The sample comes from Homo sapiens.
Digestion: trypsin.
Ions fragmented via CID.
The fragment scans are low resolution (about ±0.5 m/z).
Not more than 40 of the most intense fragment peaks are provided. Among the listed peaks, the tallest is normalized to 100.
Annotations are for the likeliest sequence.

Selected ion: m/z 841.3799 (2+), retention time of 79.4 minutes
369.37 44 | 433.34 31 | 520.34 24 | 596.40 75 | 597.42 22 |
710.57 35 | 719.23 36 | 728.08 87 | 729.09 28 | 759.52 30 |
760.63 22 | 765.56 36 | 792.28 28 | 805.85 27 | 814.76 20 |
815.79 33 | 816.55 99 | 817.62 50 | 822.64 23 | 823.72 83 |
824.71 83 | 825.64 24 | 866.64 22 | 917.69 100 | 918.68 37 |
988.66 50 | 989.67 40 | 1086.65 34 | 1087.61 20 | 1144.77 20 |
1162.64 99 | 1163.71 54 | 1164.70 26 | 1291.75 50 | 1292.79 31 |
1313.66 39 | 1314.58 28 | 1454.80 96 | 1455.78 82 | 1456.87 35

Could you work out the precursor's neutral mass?
1680.745 Da, i.e. (m/z − 1.00728) × 2.

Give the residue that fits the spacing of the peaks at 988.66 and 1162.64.
They sit 173.98 apart, and that matches cysteine (C) with propionamide (residue mass 174.05).

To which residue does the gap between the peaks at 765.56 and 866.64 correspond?
A difference of 101.08 is observed; it matches threonine (T), residue mass 101.05.

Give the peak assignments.
433.34	y5
520.34	b4
596.40	y6
597.42	y6 M+1
728.08	y13^2+
759.52	y7
765.56	b6
792.28	y14^2+
816.55	y8
817.62	y8 M+1
866.64	b7
917.69	y9
918.68	y9 M+1
988.66	y10
989.67	y10 M+1
1086.65	b9
1087.61	b9 M+1
1144.77	y11-H2O
1162.64	y11
1163.71	y11 M+1
1291.75	y12
1292.79	y12 M+1
1454.80	y13
1455.78	y13 M+1

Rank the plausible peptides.
VQYEC[Propionamide]ATGYYTAGGK [90%]

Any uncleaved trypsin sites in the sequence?
None present.

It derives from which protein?
Coagulation factor XIII B chain (F13B, P05160), residues 176 to 190.

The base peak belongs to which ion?
The peak at m/z 917.69 is assigned to y9, which represents the last 9 residues (TGYYTAGGK), charge 1+.

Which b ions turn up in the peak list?
b4, b6, b7 and b9.